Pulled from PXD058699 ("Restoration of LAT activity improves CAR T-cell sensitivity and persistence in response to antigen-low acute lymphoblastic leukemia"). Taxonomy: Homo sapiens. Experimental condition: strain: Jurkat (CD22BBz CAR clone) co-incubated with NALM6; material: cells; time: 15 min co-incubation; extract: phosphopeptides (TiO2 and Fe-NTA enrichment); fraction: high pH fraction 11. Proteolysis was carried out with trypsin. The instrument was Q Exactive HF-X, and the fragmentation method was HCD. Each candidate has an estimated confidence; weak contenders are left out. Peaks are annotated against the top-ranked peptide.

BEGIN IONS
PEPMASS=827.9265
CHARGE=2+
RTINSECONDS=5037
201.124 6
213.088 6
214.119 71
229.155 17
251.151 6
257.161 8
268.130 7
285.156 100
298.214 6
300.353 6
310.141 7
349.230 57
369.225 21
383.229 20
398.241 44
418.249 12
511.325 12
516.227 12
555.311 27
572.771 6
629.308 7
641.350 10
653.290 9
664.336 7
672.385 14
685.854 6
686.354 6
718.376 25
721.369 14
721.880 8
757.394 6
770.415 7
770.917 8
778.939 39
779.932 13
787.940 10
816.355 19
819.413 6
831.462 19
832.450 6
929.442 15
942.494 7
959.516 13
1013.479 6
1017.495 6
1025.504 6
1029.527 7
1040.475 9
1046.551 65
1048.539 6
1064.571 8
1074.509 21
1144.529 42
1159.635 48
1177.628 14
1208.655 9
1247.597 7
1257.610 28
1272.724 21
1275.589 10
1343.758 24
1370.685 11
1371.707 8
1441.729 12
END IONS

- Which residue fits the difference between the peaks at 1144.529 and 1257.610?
  The interval measures 113.081 and matches leucine or isoleucine (L/I), residue mass 113.084.

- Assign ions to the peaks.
  349.230 y3 +PAR(+6); 516.227 y4 +S(ph); 653.290 y5 +H; 816.355 y6 +Y; 929.442 y7 +L; 1144.529 y9 +SQ; 572.771 y9^2; 1257.610 y10 +L; 629.308 y10^2; 1370.685 y11 +L; 685.854 y11^2; 1441.729 y12 +A; 721.369 y12^2; 770.917 y13^2 +V; 214.119 b2 +NV; 285.156 b3 +A; 398.241 b4 +L; 511.325 b5 +L; 418.249 y4-98; 555.311 y5-98; 718.376 y6-98; 831.462 y7-98; 959.516 y8-98; 1040.475 y8-17; 1046.551 y9-98; 1159.635 y10-98; 1272.724 y11-98; 1343.758 y12-98; 672.385 y12-98^2; 268.130 b3-17; 1208.655 b11-98; 257.161 a3; 778.939 prec-98^2; 819.413 prec-17^2; 201.124 internal LS; 298.214 internal ALL; 686.354 y11^2 isotope

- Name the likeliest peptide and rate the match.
  * NVALLSQLYHS(ph)PAR(+6), 99%

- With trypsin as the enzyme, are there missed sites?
  Count: 0.